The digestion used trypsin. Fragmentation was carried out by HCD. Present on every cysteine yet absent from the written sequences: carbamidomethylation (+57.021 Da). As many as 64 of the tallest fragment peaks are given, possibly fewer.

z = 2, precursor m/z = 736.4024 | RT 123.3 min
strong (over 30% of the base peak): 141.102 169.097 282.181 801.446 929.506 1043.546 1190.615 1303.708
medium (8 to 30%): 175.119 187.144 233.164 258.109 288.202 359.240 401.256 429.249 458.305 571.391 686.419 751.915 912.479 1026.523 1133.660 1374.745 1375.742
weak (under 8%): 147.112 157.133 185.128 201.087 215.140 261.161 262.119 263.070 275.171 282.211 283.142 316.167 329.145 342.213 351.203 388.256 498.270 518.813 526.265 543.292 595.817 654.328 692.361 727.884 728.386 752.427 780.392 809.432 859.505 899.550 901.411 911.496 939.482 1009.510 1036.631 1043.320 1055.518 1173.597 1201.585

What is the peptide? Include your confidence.
1. PALFNQDDLVALR (high, 99%)

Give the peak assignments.
175.119 = y1, 288.202 = y2, 359.240 = y3, 458.305 = y4, 571.391 = y5, 686.419 = y6, 801.446 = y7, 929.506 = y8, 1043.546 = y9, 1190.615 = y10, 595.817 = y10^2+, 1303.708 = y11, 1374.745 = y12, 169.097 = b2, 282.181 = b3, 429.249 = b4, 543.292 = b5, 901.411 = b8, 342.213 = y3-NH3, 911.496 = y8-H2O, 912.479 = y8-NH3, 1026.523 = y9-NH3, 1173.597 = y10-NH3, 526.265 = b5-NH3, 654.328 = b6-NH3, 141.102 = a2, 401.256 = a4, 727.884 = precursor-NH3^2+, 157.133 = internal-AL-CO, 185.128 = internal-AL, 233.164 = internal-LF-CO, 261.161 = internal-LF, 262.119 = internal-FN, 1375.742 = y12 M+1

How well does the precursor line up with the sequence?
Since the calculated m/z is 736.3988, the error works out to +4.9 ppm.

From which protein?
Lipid carrier--UDP-N-acetylgalactosaminyltransferase (B9G79_10500, A0A1Z3NDE5, Bdellovibrio bacteriovorus), residues 110 to 122.

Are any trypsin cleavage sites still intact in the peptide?
None.